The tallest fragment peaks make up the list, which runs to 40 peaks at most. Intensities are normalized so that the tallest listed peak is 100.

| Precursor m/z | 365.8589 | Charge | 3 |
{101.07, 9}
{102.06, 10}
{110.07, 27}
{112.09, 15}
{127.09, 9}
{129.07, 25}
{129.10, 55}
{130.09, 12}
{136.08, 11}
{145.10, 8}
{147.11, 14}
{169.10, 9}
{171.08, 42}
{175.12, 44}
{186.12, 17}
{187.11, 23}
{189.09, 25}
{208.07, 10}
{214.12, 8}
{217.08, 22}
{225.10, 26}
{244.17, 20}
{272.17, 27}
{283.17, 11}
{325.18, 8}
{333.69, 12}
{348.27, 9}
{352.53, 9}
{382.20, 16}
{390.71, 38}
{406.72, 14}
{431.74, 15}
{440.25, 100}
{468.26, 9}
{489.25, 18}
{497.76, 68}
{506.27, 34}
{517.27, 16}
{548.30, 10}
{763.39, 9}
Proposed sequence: TDVNTHRPR [secure]
PTMs: none | Elemental formula: C44H74N18O15
Annotated peaks: 110.07 (imm H); 112.09 (imm R-NH3); 175.12 (y1); 186.12 (internal VN-CO); 189.09 (a2); 214.12 (internal VN); 217.08 (b2); 272.17 (y2); 283.17 (y4^2+); 325.18 (y5-NH3^2+); 333.69 (y5^2+); 382.20 (y6-NH3^2+); 390.71 (y6^2+); 431.74 (y7-NH3^2+); 440.25 (y7^2+); 489.25 (y8-NH3^2+); 497.76 (y8^2+); 548.30 (y4-NH3); 763.39 (y6-NH3)

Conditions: Taxonomy: Homo sapiens. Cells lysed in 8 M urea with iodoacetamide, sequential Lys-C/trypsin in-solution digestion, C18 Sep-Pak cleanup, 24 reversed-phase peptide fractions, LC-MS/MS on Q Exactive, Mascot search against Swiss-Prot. Sample details: run type: fraction series; strain: MHCC97H; material: cells; health: hepatocellular carcinoma; method: Q Exactive, data-dependent LC-MS/MS. How were the ions fragmented? By HCD.